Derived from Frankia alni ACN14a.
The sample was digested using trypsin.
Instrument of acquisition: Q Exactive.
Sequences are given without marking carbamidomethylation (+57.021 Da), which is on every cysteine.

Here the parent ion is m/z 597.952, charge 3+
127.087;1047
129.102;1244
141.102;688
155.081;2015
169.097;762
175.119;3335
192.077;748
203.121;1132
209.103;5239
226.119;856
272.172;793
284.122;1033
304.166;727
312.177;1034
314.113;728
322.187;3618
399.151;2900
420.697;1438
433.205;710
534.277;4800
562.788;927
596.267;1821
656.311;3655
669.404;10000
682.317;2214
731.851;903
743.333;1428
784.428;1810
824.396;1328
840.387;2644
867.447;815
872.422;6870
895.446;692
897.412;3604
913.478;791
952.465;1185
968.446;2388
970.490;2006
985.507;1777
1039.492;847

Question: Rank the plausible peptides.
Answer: GRDQAAGPAAGPFYEER - 99%

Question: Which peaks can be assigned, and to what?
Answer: y1 at 175.12 | y2 at 304.17 | y3 at 433.21 | y4 at 596.27 | y5 at 743.33 | y6 at 840.39 | y6(2+) at 420.70 | y7 at 897.41 | y8 at 968.45 | y9 at 1039.49 | b7 at 656.31 | b9 at 824.40 | b10 at 895.45 | b11 at 952.47 | a10 at 867.45
Probably mixed in: AGPGEDPGAVGLR (2+), giving b3 at 226.12 | y7 at 669.40 | y8 at 784.43 | y9 at 913.48 | y10 at 970.49